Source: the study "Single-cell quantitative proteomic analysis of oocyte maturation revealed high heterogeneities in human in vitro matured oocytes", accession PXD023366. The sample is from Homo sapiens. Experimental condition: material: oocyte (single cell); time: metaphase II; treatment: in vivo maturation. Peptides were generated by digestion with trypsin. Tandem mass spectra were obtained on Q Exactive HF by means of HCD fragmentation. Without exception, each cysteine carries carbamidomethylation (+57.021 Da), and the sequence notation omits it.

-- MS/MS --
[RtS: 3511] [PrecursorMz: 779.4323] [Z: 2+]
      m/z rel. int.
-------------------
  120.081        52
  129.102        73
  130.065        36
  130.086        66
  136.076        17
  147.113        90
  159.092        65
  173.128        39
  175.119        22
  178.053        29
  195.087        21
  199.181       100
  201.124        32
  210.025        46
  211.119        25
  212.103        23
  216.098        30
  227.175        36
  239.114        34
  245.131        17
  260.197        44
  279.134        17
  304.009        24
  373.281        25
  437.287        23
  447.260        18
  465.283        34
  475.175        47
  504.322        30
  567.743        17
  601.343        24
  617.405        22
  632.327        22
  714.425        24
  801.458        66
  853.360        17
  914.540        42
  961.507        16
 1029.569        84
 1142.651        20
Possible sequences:
1) SLTNLDLSINQIAR | 99%
PTMs: none
Error: -1.4 ppm
Backbone bonds with an ion: 8 of 13
Species: Homo sapiens
Order not shown by the fragments: S1-L2, T3-N4, N10-A13
Peak labels: {"173.128": "a2", "175.119": "y1", "201.124": "b2", "601.343": "y5", "714.425": "y6", "801.458": "y7", "914.540": "y8", "1029.569": "y9", "1142.651": "y10"}